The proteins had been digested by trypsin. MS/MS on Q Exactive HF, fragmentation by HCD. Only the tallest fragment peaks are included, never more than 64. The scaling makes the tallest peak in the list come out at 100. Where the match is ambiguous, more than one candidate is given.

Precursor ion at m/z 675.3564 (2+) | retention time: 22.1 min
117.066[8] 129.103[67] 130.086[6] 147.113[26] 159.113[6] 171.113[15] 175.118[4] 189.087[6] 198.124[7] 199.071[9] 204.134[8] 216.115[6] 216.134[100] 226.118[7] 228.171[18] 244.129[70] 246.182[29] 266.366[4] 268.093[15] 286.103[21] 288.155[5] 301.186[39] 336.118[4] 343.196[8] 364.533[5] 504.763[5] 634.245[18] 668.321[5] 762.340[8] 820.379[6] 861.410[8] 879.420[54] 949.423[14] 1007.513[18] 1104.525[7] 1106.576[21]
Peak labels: 117.07 is a1 | 129.10 is y1-H2O | 130.09 is y1-NH3 | 147.11 is y1 | 216.13 is a2 | 226.12 is b2-H2O | 228.17 is y2-H2O | 244.13 is b2 | 246.18 is y2 | 336.12 is internal YGD | 343.20 is b3 | 634.25 is internal PNSYGD | 668.32 is y6 | 861.41 is y8-H2O | 879.42 is y8 | 1007.51 is y9 | 1104.53 is b10 | 1106.58 is y10
Proposed sequence: (cam)-SVVKPNSYGDVK (70%)
Measured neutral mass: 1348.698 Da